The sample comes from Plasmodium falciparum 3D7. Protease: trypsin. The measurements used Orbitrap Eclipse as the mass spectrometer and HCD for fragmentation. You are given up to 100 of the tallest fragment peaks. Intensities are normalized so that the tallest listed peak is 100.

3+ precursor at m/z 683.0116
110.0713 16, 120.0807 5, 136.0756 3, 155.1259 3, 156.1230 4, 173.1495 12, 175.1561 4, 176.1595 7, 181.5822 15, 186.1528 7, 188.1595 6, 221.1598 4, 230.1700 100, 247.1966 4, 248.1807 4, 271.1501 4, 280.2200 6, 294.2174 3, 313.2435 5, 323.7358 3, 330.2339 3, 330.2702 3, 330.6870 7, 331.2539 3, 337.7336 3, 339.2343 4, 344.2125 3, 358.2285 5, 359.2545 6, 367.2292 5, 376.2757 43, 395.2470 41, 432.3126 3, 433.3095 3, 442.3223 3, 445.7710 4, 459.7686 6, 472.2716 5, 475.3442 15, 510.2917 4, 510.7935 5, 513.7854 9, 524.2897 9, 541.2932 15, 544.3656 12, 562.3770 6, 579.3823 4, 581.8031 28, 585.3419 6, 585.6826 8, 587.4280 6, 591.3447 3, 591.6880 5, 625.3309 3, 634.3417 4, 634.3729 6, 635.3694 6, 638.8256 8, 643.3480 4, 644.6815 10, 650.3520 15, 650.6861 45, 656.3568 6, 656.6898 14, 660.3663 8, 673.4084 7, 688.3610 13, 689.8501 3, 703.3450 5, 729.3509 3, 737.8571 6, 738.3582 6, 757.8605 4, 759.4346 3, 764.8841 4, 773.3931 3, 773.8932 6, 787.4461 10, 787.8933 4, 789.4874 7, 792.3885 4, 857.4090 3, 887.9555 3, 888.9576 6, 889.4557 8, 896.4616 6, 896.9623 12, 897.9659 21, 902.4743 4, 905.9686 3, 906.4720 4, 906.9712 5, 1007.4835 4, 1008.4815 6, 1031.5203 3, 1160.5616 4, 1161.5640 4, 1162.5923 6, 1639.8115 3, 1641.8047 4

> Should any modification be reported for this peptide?
The answer is yes: a TMT 6/10/11-plex tag on the N-terminus, a TMT 6/10/11-plex tag on K1, phosphorylation on S9 and a TMT 6/10/11-plex tag on K11.

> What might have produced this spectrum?
[TMT6plex]-K[TMT6plex]SDEEDNES[Phospho]VK[TMT6plex]
Estimated probability: 99%

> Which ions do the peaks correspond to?
| m/z | ion |
|---|---|
| 376.2757 | y1 +K[TMT6plex] |
| 475.3442 | y2 +V |
| 587.4280 | b1 +[TMT6plex]-K[TMT6plex] |
| 294.2174 | b1 2+ |
| 337.7336 | b2 2+ +S |
| 789.4874 | b3 +D |
| 395.2470 | b3 2+ |
| 459.7686 | b4 2+ +E |
| 524.2897 | b5 2+ +E |
| 1162.5923 | b6 +D |
| 581.8031 | b6 2+ |
| 638.8256 | b7 2+ +N |
| 703.3450 | b8 2+ +E |
| 544.3656 | y3-H3PO4 |
| 673.4084 | y4-H3PO4 |
| 787.4461 | y5-H3PO4 |
| 902.4743 | y6-H3PO4 |
| 1031.5203 | y7-H3PO4 |
| 1160.5616 | y8-H3PO4 |
| 737.8571 | b9-H3PO4 2+ |
| 650.3520 | p-H3PO4 3+ |
| 230.1700 | intact tag |
| 738.3582 | b9-H3PO4 2+ isotope |
| 1161.5640 | y8-H3PO4 isotope |